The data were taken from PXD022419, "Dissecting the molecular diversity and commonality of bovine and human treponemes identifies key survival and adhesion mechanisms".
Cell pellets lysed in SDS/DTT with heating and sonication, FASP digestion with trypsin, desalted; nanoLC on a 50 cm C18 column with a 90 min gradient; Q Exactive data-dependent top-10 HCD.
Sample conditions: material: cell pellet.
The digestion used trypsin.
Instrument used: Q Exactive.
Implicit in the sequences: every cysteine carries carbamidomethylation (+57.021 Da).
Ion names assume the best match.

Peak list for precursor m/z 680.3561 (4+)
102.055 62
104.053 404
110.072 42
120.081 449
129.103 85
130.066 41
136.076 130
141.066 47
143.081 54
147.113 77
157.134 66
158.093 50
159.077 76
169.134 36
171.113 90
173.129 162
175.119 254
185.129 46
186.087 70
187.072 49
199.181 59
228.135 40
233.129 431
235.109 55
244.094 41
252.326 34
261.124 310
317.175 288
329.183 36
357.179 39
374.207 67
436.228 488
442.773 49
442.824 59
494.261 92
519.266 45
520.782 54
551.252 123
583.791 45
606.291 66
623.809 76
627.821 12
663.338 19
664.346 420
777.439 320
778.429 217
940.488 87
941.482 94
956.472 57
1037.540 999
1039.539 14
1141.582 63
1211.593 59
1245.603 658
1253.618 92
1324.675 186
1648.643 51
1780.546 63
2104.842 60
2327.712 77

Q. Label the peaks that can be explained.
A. 175.119 y1; 436.228 y3; 551.252 y4; 664.346 y5; 777.439 y6; 940.488 y7; 1037.540 y8; 519.266 y8^2; 171.113 b2; 228.135 b3; 357.179 b4; 1253.618 b13; 1324.675 b14; 158.093 y1-NH3; 329.183 a4; 157.134 internal LA-CO; 159.077 internal GE-CO; 185.129 internal LA; 186.087 internal AN; 187.072 internal GE; 233.129 internal PY-CO; 244.094 internal GGE; 261.124 internal PY; 374.207 internal PYI; 102.055 imm. E; 104.053 imm. M; 110.072 imm. H; 120.081 imm. F; 136.076 imm. Y

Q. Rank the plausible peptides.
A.
* IGGEFGVTHGLANAILMPYIIDFNR [0.90]

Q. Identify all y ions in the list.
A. y1, y3, y4, y5, y6, y7 and y8.

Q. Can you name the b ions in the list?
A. b2, b3, b4, b13 and b14.

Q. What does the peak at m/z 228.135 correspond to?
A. Ion: b3. m/z: 228.135. Corresponds to the first 3 residues (IGG), charge 1+.

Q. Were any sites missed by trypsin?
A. No missed cleavages.